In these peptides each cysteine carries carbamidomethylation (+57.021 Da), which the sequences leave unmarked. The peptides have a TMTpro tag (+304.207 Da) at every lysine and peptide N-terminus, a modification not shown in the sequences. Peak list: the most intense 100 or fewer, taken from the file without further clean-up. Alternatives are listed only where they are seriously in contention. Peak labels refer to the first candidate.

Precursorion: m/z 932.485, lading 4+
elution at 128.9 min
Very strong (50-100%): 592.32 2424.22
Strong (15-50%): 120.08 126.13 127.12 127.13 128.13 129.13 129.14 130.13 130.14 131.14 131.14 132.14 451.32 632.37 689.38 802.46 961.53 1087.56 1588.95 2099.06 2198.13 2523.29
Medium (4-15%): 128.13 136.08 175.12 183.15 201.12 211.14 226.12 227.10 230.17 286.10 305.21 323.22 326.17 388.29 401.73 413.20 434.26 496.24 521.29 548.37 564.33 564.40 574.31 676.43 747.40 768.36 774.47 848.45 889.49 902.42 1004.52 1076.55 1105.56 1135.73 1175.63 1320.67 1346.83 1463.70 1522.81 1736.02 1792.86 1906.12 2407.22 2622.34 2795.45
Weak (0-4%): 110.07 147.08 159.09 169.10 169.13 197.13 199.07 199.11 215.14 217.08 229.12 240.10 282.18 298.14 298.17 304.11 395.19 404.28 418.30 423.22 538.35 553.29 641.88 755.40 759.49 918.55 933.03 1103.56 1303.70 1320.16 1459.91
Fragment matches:
ion	m/z
immonium F	120.08
reporter ion	126.13
reporter ion	127.12
reporter ion	127.13
reporter ion	128.13
reporter ion	128.13
reporter ion	129.13
reporter ion	129.14
reporter ion	130.13
reporter ion	130.14
reporter ion	131.14
reporter ion	131.14
reporter ion	132.14
AP internal	169.10
VP-CO internal	169.13
y1	175.12
PI-CO internal	183.15
VP internal	197.13
DT-H2O internal	199.07
PE-CO internal	199.11
IS internal	201.12
PI internal	211.14
LT internal	215.14
DT internal	217.08
PQ internal	226.12
PE internal	227.10
EV internal	229.12
API internal	282.18
SDT-H2O internal	286.10
PIS internal	298.17
SDT internal	304.11
whole tag	305.21
VPE internal	326.17
PISD internal	413.20
PEVP internal	423.22
b1	434.26
b2	521.29
a3	564.33
b3-H2O	574.31
b3	592.32
y6	632.37
b4	689.38
y7	747.40
a5	774.47
b5	802.46
y8	848.45
b6	889.49
y9	961.53
b7	1004.52
y10	1076.55
b8-H2O	1087.56
b8	1105.56
y11	1175.63
b10	1303.70
y14	1522.81
y19	2099.06
y20	2198.13
y22	2424.22
y23	2523.29
y24	2622.34
Possible sequences:
* ESAPISDTVVPEVPQLTDLSFVDITDSSIGLR and a sodium ion in place of a proton (+21.982 Da), position not fixed by the fragments - 90%
Source protein: Fibronectin (Fn1, P11276)
Organism: Mus musculus
Observed mass: 3725.911 Da

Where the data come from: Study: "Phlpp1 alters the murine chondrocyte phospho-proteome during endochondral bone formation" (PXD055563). Sample origin: Mus musculus. Enzyme: trypsin. Which instrument? Orbitrap Fusion Lumos.